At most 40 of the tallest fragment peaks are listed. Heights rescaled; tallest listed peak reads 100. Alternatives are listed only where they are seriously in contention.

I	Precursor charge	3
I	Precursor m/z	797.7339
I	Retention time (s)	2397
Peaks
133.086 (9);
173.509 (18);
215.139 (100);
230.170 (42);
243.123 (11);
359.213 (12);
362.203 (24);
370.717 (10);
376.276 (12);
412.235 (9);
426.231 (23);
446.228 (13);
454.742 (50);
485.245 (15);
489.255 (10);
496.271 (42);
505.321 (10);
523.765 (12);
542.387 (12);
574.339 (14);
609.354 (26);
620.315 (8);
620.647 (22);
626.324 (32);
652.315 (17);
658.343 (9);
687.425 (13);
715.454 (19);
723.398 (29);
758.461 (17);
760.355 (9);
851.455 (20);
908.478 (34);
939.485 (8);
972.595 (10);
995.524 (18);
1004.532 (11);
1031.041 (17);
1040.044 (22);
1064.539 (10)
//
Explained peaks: 215.139 = y2 +PV; 972.595 = y7; 359.213 = b1 +(+229.16)-E; 496.271 = b2 +H; 609.354 = b3 +L; 723.398 = b4 +N; 362.203 = b4++; 851.455 = b5 +Q; 426.231 = b5++; 908.478 = b6 +G; 454.742 = b6++; 446.228 = b6-NH3++; 489.255 = b7-H3PO4++; 1064.539 = b8-H3PO4; 1004.532 = b14-H3PO4++; 1040.044 = b15-H3PO4++; 542.387 = int. K(+229.16)LA; 574.339 = int. TDK(+229.16); 687.425 = int. TDK(+229.16)L; 230.170 = intact tag
Peptide: (+229.16)-EHLNQGS(+79.97)SQETDK(+229.16)LAPV
Estimated probability: 60%
Competing matches: (+229.16)-EHLNQGSS(+79.97)QETDK(+229.16)LAPV (prob. 35%)
Localization is not certain.
Protein: Secretogranin-2 (SCG2, P13521)
Residues: 549-565
Protein's organism: Homo sapiens
Observed mass: 2390.180 Da

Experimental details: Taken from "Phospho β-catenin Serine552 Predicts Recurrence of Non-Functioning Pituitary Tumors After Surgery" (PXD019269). The sample material stems from Homo sapiens. Sample conditions: material: pituitary tumour tissue; clinical group: non-functioning pituitary tumour; extract: TiO2 phosphopeptide enrichment; tmt channels: non-invasive/non-recurrent (126), invasive (127, 129), recurrent (130); fraction: bRPLC fraction 9. Peptides were produced with trypsin as the protease. Acquired on LTQ Orbitrap with HCD.